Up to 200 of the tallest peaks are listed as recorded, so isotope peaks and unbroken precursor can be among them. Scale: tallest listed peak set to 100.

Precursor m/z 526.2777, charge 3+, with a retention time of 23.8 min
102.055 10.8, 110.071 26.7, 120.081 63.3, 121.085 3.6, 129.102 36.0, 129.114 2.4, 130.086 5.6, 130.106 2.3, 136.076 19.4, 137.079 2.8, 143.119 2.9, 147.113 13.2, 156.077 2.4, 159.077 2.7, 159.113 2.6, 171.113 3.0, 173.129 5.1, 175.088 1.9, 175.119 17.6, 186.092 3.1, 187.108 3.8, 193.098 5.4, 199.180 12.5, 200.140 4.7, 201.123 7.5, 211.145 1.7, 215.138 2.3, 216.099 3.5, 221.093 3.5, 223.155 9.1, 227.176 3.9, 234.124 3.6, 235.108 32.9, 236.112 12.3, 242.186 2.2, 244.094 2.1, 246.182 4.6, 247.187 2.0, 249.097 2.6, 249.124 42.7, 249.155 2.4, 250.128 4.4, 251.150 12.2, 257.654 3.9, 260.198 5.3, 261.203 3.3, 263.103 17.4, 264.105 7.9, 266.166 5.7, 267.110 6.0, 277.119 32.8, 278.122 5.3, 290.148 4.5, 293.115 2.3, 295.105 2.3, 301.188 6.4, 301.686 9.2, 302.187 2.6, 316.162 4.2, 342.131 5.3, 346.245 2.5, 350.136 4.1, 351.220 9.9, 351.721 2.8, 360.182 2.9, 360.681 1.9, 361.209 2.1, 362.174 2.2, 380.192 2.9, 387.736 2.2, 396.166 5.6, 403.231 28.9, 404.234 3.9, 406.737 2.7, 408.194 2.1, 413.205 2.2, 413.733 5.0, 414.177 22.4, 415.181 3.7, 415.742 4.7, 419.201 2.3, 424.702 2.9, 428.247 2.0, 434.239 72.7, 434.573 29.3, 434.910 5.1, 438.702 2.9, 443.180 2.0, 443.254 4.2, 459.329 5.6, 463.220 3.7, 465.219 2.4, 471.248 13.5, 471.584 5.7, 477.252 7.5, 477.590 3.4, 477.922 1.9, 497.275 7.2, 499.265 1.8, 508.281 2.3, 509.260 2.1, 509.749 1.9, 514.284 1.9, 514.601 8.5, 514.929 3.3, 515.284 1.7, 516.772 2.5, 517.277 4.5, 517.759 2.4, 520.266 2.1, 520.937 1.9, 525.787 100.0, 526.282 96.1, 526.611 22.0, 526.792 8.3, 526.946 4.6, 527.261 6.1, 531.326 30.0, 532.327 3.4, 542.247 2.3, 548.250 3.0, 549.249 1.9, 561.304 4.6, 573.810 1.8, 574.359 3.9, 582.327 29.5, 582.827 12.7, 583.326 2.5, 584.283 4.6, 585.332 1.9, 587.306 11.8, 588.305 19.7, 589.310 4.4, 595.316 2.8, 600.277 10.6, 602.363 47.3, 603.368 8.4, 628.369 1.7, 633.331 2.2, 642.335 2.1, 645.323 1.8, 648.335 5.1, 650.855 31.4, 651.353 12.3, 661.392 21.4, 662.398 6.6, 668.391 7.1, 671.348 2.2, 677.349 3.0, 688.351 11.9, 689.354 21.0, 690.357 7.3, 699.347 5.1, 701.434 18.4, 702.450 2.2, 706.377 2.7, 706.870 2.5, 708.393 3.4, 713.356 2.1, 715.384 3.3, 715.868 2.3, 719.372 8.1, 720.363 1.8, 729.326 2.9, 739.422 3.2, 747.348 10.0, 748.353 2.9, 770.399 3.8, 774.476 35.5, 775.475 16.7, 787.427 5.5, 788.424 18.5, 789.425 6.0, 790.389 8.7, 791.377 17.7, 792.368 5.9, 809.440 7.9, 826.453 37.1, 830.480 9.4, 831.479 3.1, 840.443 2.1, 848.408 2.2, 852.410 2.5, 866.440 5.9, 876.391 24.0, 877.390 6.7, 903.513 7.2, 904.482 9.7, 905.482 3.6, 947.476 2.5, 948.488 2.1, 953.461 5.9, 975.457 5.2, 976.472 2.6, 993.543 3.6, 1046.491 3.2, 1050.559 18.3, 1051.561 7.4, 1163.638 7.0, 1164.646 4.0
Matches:
  FEHLGYEVAKLDR 99%
Mods: none; Monoisotopic mass: 1575.8045 Da; Mass error: +4.3 ppm; Share of listed intensity explained: 48%; Bonds covered: 12 of 12; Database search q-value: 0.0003; Precursor neutral mass: 1575.811 Da; Order not fixed by the main ion series: none
Labelled peaks: imm(E) 102.055; imm(H) 110.071; imm(F) 120.081; imm(F) 13C 121.085; imm(R) 129.114; imm(Y) 136.076; imm(Y) 13C 137.079; internal-LG-CO 143.119; internal-LG 171.113; y1 175.119; internal-GY-CO 193.098; internal-AK 200.140; internal-GY 221.093; internal-HL-CO 223.155; internal-KL 242.186; internal-EH-H2O 249.097; a2 249.124; a2 13C 250.128; internal-HL 251.150; y4-NH3^2 257.654; y4^2 266.166; internal-EH 267.110; b2 277.119; b2 13C 278.122; y2 290.148; internal-YE 293.115; y5^2 301.686; y5^2 13C 302.187; internal-GYE 350.136; y6^2 351.220; y6^2 13C 351.721; internal-EHL 380.192; b3-H2O 396.166; y3 403.231; y3 13C 404.234; y7-H2O^2 406.737; b3 414.177; b3 13C 415.181; y7^2 415.742; y11^3 434.239; y11^3 13C 434.573; y11^3 13C2 434.910; b7^2 438.702; internal-LGYE 463.220; y12^3 477.252; y12^3 13C 477.590; y12^3 13C2 477.922; y8^2 497.275; b4-H2O 509.260; y9-H2O^2 516.772; y9-NH3^2 517.277; parent-H2O^3 520.266; y4 531.326; y4 13C 532.327; y10-NH3^2 573.810; y10^2 582.327; y10^2 13C 582.827; y10^2 13C2 583.326; b5 584.283; y5-NH3 585.332; y5 602.363; y5 13C 603.368; y11-NH3^2 642.335; y11^2 650.855; y11^2 13C 651.353; y6 701.434; y12-H2O^2 706.377; y12^2 715.384; b6-H2O 729.326; b6 747.348; b6 13C 748.353; y7 830.480; y7 13C 831.479; b7 876.391; b7 13C 877.390; b8 975.457; y8 993.543; b9 1046.491; y9 1050.559; y9 13C 1051.561; y10 1163.638; y10 13C 1164.646

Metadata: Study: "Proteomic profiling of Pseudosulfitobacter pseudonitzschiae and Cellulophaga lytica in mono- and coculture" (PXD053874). Species listed for the study: Cellulophaga lytica and Pseudosulfitobacter pseudonitzschiae. The sample: material: cells from agar colonies; medium: RMAR agar (1.2% agar). The protease here was trypsin. Note that the data were acquired on Orbitrap Exploris 480 with HCD fragmentation.